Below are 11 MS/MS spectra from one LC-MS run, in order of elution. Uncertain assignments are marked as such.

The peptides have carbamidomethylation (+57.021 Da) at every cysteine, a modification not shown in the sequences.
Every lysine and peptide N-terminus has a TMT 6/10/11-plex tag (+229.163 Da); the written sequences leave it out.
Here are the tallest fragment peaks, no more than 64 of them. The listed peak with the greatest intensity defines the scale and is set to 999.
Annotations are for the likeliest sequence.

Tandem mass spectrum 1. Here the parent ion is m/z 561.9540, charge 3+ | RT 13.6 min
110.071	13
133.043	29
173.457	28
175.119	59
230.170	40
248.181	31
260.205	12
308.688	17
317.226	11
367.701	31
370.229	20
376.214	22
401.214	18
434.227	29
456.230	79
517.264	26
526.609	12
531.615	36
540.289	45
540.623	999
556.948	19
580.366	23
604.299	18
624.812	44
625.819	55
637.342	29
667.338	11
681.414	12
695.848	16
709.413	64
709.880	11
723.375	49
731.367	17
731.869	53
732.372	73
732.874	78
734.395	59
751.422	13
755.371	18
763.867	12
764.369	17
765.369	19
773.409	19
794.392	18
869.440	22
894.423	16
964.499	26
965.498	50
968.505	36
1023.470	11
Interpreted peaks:
175.119: y1 +R
401.214: y3 +PE
751.422: y6 +PPR
376.214: y6^2+
456.230: y7^2+ +C
625.819: y10^2+ +PLE
434.227: b2 +GM[+15.9949]
773.409: b5 +PLE
755.371: b11^2+
540.289: y4-NH3
637.342: y5-NH3
734.395: y6-NH3
367.701: y6-NH3^2+
894.423: y7-NH3
1023.470: y8-NH3
370.229: b2-CH4SO
580.366: b4-CH4SO
709.413: b5-CH4SO
869.440: b6-CH4SO
540.623: precursor-CH4SO^3+
133.043: imm. C(cam)
230.170: intact tag
Putative IDs:
1. GM[+15.9949]PLECPPRPER | very likely, 90%
Modifications: oxidation on M2
Formula: C68[13C]4H119N20[15N]O21S2
Theoretical neutral mass: 1682.8435 Da
Matched intensity: 69%
Bond coverage: 5 of 11
Organism: Homo sapiens

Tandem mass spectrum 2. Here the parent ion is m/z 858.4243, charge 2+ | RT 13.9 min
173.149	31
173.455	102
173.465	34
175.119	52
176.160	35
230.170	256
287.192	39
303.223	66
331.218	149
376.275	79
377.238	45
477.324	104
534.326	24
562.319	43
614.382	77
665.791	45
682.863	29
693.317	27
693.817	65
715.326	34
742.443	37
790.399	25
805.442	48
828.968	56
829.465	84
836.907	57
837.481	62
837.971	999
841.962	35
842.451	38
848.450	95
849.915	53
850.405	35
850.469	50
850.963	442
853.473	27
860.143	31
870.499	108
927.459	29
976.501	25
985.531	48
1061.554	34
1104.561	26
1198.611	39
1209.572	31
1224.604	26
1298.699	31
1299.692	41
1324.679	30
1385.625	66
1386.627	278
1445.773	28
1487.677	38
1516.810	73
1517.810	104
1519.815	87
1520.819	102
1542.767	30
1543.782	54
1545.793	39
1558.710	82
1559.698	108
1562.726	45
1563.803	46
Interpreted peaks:
175.119: y1 +R
1385.625: y11
693.317: y11^2+
331.218: b1 +T
303.223: a1
849.915: precursor-NH3^2+
230.170: intact tag
Putative IDs:
1. TPMCAHCNQVIR | toss-up, 60%

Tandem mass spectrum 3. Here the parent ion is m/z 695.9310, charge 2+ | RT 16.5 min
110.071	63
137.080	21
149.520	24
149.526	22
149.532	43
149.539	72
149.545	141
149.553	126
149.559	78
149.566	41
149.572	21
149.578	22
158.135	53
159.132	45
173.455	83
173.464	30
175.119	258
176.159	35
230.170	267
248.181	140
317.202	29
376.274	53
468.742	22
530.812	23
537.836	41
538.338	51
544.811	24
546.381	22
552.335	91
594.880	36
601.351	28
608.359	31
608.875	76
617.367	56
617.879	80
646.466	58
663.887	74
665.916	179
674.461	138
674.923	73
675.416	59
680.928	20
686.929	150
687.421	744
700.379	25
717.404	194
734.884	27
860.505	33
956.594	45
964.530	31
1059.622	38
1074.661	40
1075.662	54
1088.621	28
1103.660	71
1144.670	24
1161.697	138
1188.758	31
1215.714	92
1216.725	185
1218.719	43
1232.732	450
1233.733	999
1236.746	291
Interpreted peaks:
175.119: y1 +R
717.404: y6
1074.661: y7 +K
537.836: y7^2+
317.202: b1 +S
674.461: b2 +K
956.594: b5 +PGQ
1103.660: b6 +F
552.335: b6^2+
608.875: b7^2+ +I
700.379: y6-NH3
646.466: a2
1075.662: a6
686.929: precursor-H2O^2+
687.421: precursor-NH3^2+
230.170: intact tag
538.338: y7^2+ iso1
Putative IDs:
1. SKPGQFIR | near certain, 98%
Modifications: only the fixed ones
Formula: C58[13C]8H109N15[15N]2O15
Theoretical neutral mass: 1389.8498 Da
Matched intensity: 35%
Bond coverage: 5 of 7
Organism: Homo sapiens

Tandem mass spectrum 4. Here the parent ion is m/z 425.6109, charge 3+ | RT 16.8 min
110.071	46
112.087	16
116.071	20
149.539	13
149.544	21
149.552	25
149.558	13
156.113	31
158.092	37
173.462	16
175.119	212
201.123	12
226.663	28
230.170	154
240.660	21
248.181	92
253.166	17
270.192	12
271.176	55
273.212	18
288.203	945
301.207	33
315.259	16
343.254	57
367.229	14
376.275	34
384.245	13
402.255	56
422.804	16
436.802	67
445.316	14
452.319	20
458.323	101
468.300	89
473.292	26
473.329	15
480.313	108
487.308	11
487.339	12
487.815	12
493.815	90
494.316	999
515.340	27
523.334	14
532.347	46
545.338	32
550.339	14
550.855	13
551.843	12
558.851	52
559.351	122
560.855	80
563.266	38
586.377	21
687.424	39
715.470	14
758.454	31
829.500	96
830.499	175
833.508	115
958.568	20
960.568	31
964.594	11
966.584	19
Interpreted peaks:
175.119: y1 +R
288.203: y2 +I
487.815: y6^2+
301.207: b1 +A
402.255: b2 +T
515.340: b3 +I
436.802: b4^2+ +K
494.316: b5^2+ +D
550.855: b6^2+ +I
158.092: y1-NH3
270.192: y2-H2O
271.176: y2-NH3
384.245: b2-H2O
273.212: a1
487.339: a3
473.292: internal KD
586.377: internal IKD
687.424: internal TIKD
112.087: imm. R-NH3
230.170: intact tag
Putative IDs:
1. ATIKDIR | very likely, 95%
Modifications: only the fixed ones
Formula: C51[13C]8H105N13[15N]2O15
Theoretical neutral mass: 1273.8124 Da
Matched intensity: 60%
Bond coverage: 6 of 6

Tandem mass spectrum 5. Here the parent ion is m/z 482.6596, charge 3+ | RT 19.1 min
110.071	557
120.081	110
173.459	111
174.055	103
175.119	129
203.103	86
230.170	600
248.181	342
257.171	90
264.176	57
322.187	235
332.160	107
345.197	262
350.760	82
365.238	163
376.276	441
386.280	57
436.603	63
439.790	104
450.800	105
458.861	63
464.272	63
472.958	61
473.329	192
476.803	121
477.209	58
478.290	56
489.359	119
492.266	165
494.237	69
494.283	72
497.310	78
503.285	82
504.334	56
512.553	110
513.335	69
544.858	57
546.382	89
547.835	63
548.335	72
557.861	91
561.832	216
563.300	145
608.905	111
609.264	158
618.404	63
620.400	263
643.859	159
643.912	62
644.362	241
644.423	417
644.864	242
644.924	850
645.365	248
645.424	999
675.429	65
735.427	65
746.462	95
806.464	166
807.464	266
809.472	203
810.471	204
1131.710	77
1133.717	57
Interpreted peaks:
376.276: y1 +K
546.382: y3 +AV
675.429: y4 +E
746.462: y5 +A
350.760: b2^2+ +KL
386.280: b3^2+ +A
450.800: b4^2+ +E
230.170: intact tag
Putative IDs:
1. KLAEAVK | likely, 80%
2. LAKEVAK | long shot, 5%
3. ALKEAVK | long shot, 5%
The fragments do not clearly separate these candidates.

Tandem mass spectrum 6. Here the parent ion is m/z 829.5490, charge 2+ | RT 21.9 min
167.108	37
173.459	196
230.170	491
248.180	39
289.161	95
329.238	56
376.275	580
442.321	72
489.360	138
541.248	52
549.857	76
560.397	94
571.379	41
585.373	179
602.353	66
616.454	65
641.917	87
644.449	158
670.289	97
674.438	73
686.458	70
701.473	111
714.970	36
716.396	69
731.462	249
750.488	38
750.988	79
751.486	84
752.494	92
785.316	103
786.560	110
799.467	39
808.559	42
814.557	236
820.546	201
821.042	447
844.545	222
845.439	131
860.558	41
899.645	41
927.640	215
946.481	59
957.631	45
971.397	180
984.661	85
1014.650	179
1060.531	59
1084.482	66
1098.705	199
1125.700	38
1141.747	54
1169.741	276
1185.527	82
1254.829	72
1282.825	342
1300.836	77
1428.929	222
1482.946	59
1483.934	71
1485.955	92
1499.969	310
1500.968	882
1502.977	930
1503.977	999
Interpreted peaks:
376.275: y1 +K
489.360: y2 +I
560.397: y3 +A
674.438: y4 +N
731.462: y5 +G
844.545: y6 +L
957.631: y7 +I
1014.650: y8 +G
686.458: y9^2+ +K
644.449: b2 +GK
701.473: b3 +G
814.557: b4 +I
927.640: b5 +L
984.661: b6 +G
1098.705: b7 +N
549.857: b7^2+
1169.741: b8 +A
585.373: b8^2+
1282.825: b9 +I
641.917: b9^2+
616.454: a2
786.560: a4
899.645: a5
1141.747: a8
1254.829: a9
820.546: precursor-H2O^2+
821.042: precursor-NH3^2+
230.170: intact tag
Putative IDs:
1. GKGILGNAIK | near certain, 99%
Modifications: only the fixed ones
Formula: C67[13C]12H139N16[15N]3O18
Theoretical neutral mass: 1657.0859 Da
Matched intensity: 48%
Bond coverage: 9 of 9
Organism: Homo sapiens

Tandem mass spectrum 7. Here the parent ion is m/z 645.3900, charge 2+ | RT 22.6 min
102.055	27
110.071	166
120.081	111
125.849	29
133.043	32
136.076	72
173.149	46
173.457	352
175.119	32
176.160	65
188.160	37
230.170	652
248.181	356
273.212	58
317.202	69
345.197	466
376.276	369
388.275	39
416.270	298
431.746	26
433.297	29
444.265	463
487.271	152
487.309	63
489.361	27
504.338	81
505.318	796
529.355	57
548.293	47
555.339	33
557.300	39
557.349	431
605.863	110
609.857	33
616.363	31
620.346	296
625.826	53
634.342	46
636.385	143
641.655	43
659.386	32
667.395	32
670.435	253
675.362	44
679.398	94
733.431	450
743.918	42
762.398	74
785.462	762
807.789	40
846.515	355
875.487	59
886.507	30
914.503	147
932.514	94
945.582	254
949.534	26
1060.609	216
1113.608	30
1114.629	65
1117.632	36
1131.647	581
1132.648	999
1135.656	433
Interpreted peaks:
376.276: y1 +K
505.318: y2 +E
620.346: y3 +D
733.431: y4 +L
846.515: y5 +I
945.582: y6 +V
345.197: b1 +D
444.265: b2 +V
557.349: b3 +I
670.435: b4 +L
785.462: b5 +D
914.503: b6 +E
487.309: y2-H2O
317.202: a1
416.270: a2
529.355: a3
886.507: a6
636.385: precursor-H2O^2+
102.055: imm. E
230.170: intact tag
Putative IDs:
1. DVILDEK | near certain, 99%
Modifications: only the fixed ones
Formula: C52[13C]8H102N10[15N]2O18
Theoretical neutral mass: 1288.7644 Da
Matched intensity: 56%
Bond coverage: 6 of 6
Organism: Homo sapiens

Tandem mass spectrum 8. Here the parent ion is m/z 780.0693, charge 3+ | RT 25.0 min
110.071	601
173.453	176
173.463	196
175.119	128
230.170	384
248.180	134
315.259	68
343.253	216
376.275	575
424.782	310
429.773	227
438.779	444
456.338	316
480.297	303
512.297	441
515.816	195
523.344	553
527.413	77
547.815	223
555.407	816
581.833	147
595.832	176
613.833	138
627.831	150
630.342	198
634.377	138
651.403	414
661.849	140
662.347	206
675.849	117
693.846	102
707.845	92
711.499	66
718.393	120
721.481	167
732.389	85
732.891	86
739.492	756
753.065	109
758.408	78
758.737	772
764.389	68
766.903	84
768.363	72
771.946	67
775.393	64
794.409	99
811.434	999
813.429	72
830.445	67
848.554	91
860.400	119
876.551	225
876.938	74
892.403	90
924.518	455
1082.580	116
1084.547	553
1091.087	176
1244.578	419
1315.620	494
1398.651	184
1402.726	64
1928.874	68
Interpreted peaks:
376.275: y1 +K
523.344: y2 +F
651.403: y3 +Q
811.434: y4 +C
924.518: y5 +L
1084.547: y6 +C
1244.578: y7 +C
1315.620: y8 +A
892.403: y12^2+
343.253: b1 +L
456.338: b2 +I
555.407: b3 +V
739.492: b5 +PS
876.551: b6 +H
438.779: b6^2+
512.297: b7^2+ +M[+15.9949]
547.815: b8^2+ +A
627.831: b9^2+ +C
707.845: b10^2+ +C
764.389: b11^2+ +L
634.377: y3-NH3
794.409: y4-NH3
1398.651: y9-CH4SO
860.400: y12-CH4SO^2+
721.481: b5-H2O
429.773: b6-H2O^2+
315.259: a1
527.413: a3
711.499: a5
848.554: a6
758.737: precursor-CH4SO^3+
110.071: imm. H
230.170: intact tag
Putative IDs:
1. LIVPSHM[+15.9949]ACCLCQFK | near certain, 99%
Modifications: oxidation on M7
Formula: C96[13C]8H170N24[15N]2O26S4
Theoretical neutral mass: 2337.1872 Da
Matched intensity: 74%
Bond coverage: 13 of 14
Organism: Homo sapiens

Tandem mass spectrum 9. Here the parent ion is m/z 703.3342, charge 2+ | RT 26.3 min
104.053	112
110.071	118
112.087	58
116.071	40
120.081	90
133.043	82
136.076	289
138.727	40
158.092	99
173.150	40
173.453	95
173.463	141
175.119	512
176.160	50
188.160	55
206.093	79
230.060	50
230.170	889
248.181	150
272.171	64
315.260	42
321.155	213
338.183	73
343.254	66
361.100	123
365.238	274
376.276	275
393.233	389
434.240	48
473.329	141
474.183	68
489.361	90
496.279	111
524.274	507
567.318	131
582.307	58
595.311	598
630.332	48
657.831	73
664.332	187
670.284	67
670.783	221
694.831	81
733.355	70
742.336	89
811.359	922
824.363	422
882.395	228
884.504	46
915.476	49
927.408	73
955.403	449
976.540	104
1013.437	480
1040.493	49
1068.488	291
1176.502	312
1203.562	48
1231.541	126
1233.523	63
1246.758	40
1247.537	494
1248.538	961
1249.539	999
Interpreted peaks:
175.119: y1 +R
338.183: y2 +Y
811.359: y7
882.395: y8 +A
524.274: b2 +FM[+15.9949]
595.311: b3 +A
1068.488: b8
1231.541: b9 +Y
158.092: y1-NH3
321.155: y2-NH3
496.279: a2
567.318: a3
1040.493: a8
1203.562: a9
104.053: imm. M
112.087: imm. R-NH3
120.081: imm. F
136.076: imm. Y
230.170: intact tag
Putative IDs:
1. FM[+15.9949]AEAADSYR | very likely, 90%
Modifications: oxidation on M2
Formula: C58[13C]4H93N14[15N]O20S
Theoretical neutral mass: 1404.6547 Da
Matched intensity: 40%
Bond coverage: 4 of 9
Organism: Homo sapiens

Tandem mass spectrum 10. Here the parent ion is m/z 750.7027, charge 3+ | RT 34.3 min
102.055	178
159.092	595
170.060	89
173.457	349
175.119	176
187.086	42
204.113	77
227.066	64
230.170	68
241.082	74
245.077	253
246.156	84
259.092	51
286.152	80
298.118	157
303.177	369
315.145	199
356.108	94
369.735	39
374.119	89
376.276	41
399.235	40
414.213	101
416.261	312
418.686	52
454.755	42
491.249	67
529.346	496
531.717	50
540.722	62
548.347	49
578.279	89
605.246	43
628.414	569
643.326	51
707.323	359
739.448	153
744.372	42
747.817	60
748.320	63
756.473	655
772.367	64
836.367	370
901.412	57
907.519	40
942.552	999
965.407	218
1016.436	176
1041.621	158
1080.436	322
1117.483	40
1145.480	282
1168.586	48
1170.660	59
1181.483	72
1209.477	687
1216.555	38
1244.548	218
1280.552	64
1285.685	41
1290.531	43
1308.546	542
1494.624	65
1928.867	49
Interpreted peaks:
175.119: y1 +R
246.156: y2 +A
303.177: y3 +G
416.261: y4 +I
529.346: y5 +I
628.414: y6 +V
756.473: y7 +Q
942.552: y8 +W
1041.621: y9 +V
1170.660: y10 +E
1285.685: y11 +D
491.249: b2 +M[+15.9949]N
578.279: b3 +S
707.323: b4 +E
836.367: b5 +E
965.407: b6 +E
1080.436: b7 +D
1209.477: b8 +E
1308.546: b9 +V
1494.624: b10 +W
286.152: y3-NH3
399.235: y4-NH3
739.448: y7-NH3
643.326: b4-CH4SO
772.367: b5-CH4SO
901.412: b6-CH4SO
1016.436: b7-CH4SO
1145.480: b8-CH4SO
1244.548: b9-CH4SO
1290.531: b9-H2O
1181.483: a8
1280.552: a9
227.066: internal ED-H2O
241.082: internal EE-H2O
245.077: internal ED
259.092: internal EE
315.145: internal WQ
356.108: internal EED-H2O
374.119: internal EED
414.213: internal VWQ
102.055: imm. E
159.092: imm. W
230.170: intact tag
Putative IDs:
1. M[+15.9949]NSEEEDEVWQVIIGAR | near certain, 99%
Modifications: oxidation on M1
Formula: C93[13C]4H153N24[15N]O34S
Theoretical neutral mass: 2249.0837 Da
Matched intensity: 87%
Bond coverage: 15 of 16
Organism: Homo sapiens

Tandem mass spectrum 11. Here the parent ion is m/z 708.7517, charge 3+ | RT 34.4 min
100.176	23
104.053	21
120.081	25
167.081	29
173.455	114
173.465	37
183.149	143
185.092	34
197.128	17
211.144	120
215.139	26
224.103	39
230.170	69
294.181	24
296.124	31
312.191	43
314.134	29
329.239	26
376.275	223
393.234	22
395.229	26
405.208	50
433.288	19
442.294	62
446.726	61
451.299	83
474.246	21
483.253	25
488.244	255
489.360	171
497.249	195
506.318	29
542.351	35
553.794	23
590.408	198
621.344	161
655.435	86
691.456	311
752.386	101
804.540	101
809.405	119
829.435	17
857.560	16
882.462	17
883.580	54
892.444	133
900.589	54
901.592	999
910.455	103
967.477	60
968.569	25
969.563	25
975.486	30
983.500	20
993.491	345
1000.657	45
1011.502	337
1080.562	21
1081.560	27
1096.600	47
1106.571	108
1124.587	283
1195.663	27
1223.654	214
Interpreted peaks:
376.275: y1 +K
489.360: y2 +L
590.408: y3 +T
691.456: y4 +T
804.540: y5 +L
901.592: y6 +P
451.299: y6^2+
1000.657: y7 +V
393.234: b1 +Y
506.318: b2 +L
621.344: b3 +D
752.386: b4 +M
809.405: b5 +G
910.455: b6 +T
1011.502: b7 +T
1124.587: b8 +L
1223.654: b9 +V
883.580: y6-H2O
442.294: y6-H2O^2+
892.444: b6-H2O
993.491: b7-H2O
1106.571: b8-H2O
882.462: a6
1195.663: a9
183.149: internal PL-CO
197.128: internal VP
211.144: internal PL
215.139: internal TL
294.181: internal PLT-H2O
312.191: internal PLT
104.053: imm. M
230.170: intact tag
Putative IDs:
1. YLDMGTTLVPLTTLK | near certain, 99%
Modifications: only the fixed ones
Formula: C92[13C]8H168N18[15N]2O27S
Theoretical neutral mass: 2123.2318 Da
Matched intensity: 76%
Bond coverage: 14 of 14

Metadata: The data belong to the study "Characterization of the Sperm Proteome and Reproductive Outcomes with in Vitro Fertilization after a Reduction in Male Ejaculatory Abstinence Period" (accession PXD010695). Origin (species): Homo sapiens. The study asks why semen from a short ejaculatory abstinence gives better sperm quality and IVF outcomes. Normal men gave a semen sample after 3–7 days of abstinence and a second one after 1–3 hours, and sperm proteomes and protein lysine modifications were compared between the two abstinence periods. Sample details: material: sperm from semen; clinical group: normal. The proteins had been digested by trypsin. Setup: Orbitrap Fusion, HCD.